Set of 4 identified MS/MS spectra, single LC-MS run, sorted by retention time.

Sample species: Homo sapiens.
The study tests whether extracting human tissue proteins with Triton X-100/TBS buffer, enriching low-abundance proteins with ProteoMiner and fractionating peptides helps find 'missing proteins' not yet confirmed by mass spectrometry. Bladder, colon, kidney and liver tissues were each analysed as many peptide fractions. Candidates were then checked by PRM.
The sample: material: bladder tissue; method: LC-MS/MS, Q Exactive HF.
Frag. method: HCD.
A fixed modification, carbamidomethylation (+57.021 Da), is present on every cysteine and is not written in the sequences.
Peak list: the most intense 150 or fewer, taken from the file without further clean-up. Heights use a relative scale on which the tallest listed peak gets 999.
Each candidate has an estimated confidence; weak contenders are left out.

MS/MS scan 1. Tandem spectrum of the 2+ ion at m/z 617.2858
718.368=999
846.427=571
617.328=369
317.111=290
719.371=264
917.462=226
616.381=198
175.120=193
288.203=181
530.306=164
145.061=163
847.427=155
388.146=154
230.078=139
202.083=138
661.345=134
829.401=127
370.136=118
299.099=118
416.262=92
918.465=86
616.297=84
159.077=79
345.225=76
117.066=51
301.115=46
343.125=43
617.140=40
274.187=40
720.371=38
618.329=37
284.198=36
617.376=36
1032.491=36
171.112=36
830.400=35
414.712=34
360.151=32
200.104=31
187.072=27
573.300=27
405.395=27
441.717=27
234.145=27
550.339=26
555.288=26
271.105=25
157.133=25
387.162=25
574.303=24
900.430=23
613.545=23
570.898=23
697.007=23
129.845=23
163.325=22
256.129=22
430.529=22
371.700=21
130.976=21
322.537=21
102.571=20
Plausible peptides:
#1 SGGDAQGMNAAVR (confidence 99%)
Elemental formula: C47H80N18O19S | Theoretical neutral mass: 1232.5568 Da | Matched intensity: 75%
Assignments:
y7	718.368
y8	846.427
b4	317.111
y7 isotope	719.371
y9	917.462
y1	175.120
y5	530.306
b2	145.061
y8 isotope	847.427
b5	388.146
internal GGD	230.078
b3	202.083
y6	661.345
y8-NH3	829.401
b5-H2O	370.136
b4-H2O	299.099
y4	416.262
y9 isotope	918.465
internal DA-CO	159.077
y3	345.225
a2	117.066
internal GGDA	301.115
y2	274.187
y7 2nd isotope	720.371
y10	1032.491
internal AV	171.112
y8-NH3 isotope	830.400
a5	360.151
internal AQ	200.104
internal DA	187.072
y9-NH3	900.430

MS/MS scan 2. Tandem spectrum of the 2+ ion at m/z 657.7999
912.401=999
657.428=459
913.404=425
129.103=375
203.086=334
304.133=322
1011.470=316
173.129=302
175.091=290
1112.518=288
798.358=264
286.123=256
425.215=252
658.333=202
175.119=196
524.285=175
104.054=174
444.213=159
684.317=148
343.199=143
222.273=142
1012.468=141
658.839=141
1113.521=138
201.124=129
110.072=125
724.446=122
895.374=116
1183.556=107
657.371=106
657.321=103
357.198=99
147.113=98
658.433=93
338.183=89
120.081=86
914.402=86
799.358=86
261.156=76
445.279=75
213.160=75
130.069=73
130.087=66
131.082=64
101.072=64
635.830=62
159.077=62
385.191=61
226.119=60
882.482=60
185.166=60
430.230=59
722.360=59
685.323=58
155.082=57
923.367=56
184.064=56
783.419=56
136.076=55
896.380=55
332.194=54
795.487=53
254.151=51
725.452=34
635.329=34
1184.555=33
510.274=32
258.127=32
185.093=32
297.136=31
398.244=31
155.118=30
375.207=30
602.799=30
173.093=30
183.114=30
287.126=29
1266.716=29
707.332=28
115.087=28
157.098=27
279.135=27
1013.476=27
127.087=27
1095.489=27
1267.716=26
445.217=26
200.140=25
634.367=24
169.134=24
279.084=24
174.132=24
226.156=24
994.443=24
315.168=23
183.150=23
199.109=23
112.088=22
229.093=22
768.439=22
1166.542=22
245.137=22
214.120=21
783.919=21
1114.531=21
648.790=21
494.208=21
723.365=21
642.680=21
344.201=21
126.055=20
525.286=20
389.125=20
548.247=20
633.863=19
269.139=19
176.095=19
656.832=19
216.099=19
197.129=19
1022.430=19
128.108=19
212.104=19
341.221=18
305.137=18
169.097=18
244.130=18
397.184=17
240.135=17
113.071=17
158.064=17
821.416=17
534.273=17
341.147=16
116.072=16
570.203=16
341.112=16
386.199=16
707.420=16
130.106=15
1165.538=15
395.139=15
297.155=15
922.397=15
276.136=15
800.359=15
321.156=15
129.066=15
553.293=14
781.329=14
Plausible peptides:
#1 MATVNNCVSYR (confidence 99%)
Elemental formula: C53H87N17O18S2 | Theoretical neutral mass: 1313.5856 Da | Matched intensity: 56%
Assignments:
y7	912.401
y7 isotope	913.404
b2	203.086
b3	304.133
y8	1011.470
internal TV-CO	173.129
a2	175.091
y9	1112.518
y6	798.358
b3-H2O	286.123
y3	425.215
y1	175.119
y4	524.285
imm(M)	104.054
y5	684.317
y8 isotope	1012.468
y9 isotope	1113.521
internal TV	201.124
y7-NH3	895.374
y10	1183.556
y2	338.183
y7 2nd isotope	914.402
y6 isotope	799.358
b4-H2O	385.191
y5 isotope	685.323
internal AT-H2O	155.082
imm(Y)	136.076
y7-NH3 isotope	896.380
y10 isotope	1184.555
internal AT	173.093
internal TV-H2O	183.114
b3-H2O isotope	287.126
y8 2nd isotope	1013.476
y9-NH3	1095.489
internal TV-CO isotope	174.132
y8-NH3	994.443
internal TVN	315.168
imm(R-NH3)	112.088
internal NN	229.093
y10-H2O isotope	1166.542
internal VN	214.120
y9 2nd isotope	1114.531
precursor-H2O++	648.790
y4 isotope	525.286
internal NNC	389.125
y9-NH3++	548.247
a2 isotope	176.095
b3 isotope	305.137
y10-H2O	1165.538
internal TVN-H2O	297.155
a3	276.136
y6 2nd isotope	800.359
y2-NH3	321.156
y6-NH3	781.329

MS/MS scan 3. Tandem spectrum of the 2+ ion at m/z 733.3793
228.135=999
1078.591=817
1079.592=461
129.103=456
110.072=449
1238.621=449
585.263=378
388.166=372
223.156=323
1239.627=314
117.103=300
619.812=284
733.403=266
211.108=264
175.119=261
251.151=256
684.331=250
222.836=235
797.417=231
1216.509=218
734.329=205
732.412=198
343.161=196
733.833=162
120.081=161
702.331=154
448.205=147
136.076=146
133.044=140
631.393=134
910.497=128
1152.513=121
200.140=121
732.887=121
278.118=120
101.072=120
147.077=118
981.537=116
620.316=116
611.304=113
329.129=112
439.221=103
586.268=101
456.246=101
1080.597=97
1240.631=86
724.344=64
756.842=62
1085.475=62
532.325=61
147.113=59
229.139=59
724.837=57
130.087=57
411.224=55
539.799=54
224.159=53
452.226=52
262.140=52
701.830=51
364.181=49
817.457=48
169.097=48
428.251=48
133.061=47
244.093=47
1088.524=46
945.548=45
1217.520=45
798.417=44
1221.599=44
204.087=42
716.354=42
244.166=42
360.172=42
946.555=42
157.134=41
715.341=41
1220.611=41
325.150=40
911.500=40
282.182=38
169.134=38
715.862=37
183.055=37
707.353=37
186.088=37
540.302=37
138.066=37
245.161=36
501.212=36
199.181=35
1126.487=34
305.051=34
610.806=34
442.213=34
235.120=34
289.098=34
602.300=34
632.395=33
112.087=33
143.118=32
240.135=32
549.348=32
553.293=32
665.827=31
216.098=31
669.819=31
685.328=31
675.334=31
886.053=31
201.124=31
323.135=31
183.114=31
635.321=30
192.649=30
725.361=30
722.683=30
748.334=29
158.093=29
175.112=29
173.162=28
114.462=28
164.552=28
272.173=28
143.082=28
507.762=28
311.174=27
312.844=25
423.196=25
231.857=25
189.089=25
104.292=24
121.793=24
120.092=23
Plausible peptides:
#1 VQCPALIVHGEKD (confidence 99%)
Elemental formula: C63H104N18O20S | Theoretical neutral mass: 1464.7395 Da | Matched intensity: 52%
Assignments:
b2	228.135
y10	1078.591
y10 isotope	1079.592
imm(H)	110.072
y11	1238.621
y5	585.263
b3	388.166
y11 isotope	1239.627
y11++	619.812
b2-NH3	211.108
y6	684.331
y7	797.417
y4	448.205
imm(C(cam))	133.044
internal PALIVH	631.393
y8	910.497
a2	200.140
imm(Q)	101.072
y9	981.537
y11++ isotope	620.316
y11-NH3++	611.304
internal CPA	329.129
y5 isotope	586.268
y10 2nd isotope	1080.597
y11 2nd isotope	1240.631
b2 isotope	229.139
y10++	539.799
internal HGEK	452.226
y2	262.140
internal PA	169.097
y7 isotope	798.417
y11-NH3	1221.599
a3	360.172
y11-H2O	1220.611
y8 isotope	911.500
internal PAL	282.182
y10++ isotope	540.302
y11-H2O++	610.806
internal CPAL	442.213
internal QC	289.098
internal PALIVH isotope	632.395
y6 isotope	685.328
y12-NH3++	675.334
internal VHGE	423.196

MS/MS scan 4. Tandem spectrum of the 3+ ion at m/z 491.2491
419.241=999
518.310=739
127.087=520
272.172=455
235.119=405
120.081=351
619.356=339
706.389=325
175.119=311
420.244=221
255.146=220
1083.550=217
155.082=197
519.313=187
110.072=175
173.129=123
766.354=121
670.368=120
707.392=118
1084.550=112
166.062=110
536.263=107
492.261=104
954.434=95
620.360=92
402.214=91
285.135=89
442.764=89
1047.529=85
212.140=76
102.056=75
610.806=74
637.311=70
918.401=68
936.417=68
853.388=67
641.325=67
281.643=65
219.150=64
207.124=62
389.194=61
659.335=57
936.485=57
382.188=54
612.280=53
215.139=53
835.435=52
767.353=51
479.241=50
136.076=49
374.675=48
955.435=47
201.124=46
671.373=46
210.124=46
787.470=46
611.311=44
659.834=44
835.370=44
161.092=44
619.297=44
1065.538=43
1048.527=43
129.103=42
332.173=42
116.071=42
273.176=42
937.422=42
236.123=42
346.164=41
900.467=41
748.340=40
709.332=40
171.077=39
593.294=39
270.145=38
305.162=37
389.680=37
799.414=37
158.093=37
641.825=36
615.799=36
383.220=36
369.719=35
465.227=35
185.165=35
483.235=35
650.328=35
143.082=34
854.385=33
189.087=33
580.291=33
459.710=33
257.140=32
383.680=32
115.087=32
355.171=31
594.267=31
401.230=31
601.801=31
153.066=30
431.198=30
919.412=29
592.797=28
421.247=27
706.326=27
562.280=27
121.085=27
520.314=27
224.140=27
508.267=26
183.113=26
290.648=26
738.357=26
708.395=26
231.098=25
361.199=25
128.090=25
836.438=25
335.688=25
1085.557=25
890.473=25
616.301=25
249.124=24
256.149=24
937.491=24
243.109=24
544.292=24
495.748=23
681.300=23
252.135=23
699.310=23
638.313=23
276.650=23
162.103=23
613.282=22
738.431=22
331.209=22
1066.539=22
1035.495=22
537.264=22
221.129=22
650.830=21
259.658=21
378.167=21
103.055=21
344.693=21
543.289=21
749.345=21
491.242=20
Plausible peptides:
#1 GPPHFTESTVFPR (confidence 99%)
Elemental formula: C68H98N18O19 | Theoretical neutral mass: 1470.7256 Da | Matched intensity: 80%
Assignments:
y3	419.241
y4	518.310
a2	127.087
y2	272.172
internal PH	235.119
imm(F)	120.081
y5	619.356
y6	706.389
y1	175.119
y3 isotope	420.244
y2-NH3	255.146
y9	1083.550
b2	155.082
y4 isotope	519.313
imm(H)	110.072
internal TV-CO	173.129
b7	766.354
y6 isotope	707.392
y9 isotope	1084.550
b5	536.263
b9	954.434
y5 isotope	620.360
y3-NH3	402.214
internal HF	285.135
imm(E)	102.056
y10++	610.806
b6	637.311
b9-H2O	936.417
b8	853.388
internal PH-CO	207.124
b4	389.194
y11++	659.335
y8	936.485
internal PHF	382.188
internal PHFTE	612.280
y7	835.435
b7 isotope	767.353
internal PPHF	479.241
b7-H2O++	374.675
b9 isotope	955.435
internal TV	201.124
y3++	210.124
y10++ isotope	611.311
y11++ isotope	659.834
b8-H2O	835.370
internal ST-CO	161.092
b6-H2O	619.297
y9-H2O	1065.538
internal PPH	332.173
y2 isotope	273.176
b9-H2O isotope	937.422
internal PH isotope	236.123
b7-H2O	748.340
internal PPHFTE	709.332
internal ST-H2O	171.077
y1-NH3	158.093
internal PHFT	483.235
y11-H2O++	650.328
b8 isotope	854.385
internal ST	189.087
internal PPHFT	580.291
internal HF-CO	257.140
b7++	383.680
y3-H2O	401.230
y10-H2O++	601.801
y3 2nd isotope	421.247
imm(F) isotope	121.085
y4 2nd isotope	520.314
a3	224.140
a5	508.267
internal TV-H2O	183.113
a7	738.357
y6 2nd isotope	708.395
internal TE	231.098
a4	361.199
a2 isotope	128.090
y7 isotope	836.438
y9 2nd isotope	1085.557
internal FT	249.124
y2-NH3 isotope	256.149
y8 isotope	937.491
b3	252.135
internal PHFTES	699.310
b6 isotope	638.313
internal PHFTE isotope	613.282
y9-H2O isotope	1066.539
b10-H2O	1035.495
b5 isotope	537.264
internal FT-CO	221.129
y11-H2O++ isotope	650.830
y4++	259.658
internal FTE	378.167
y6-H2O++	344.693
b7-H2O isotope	749.345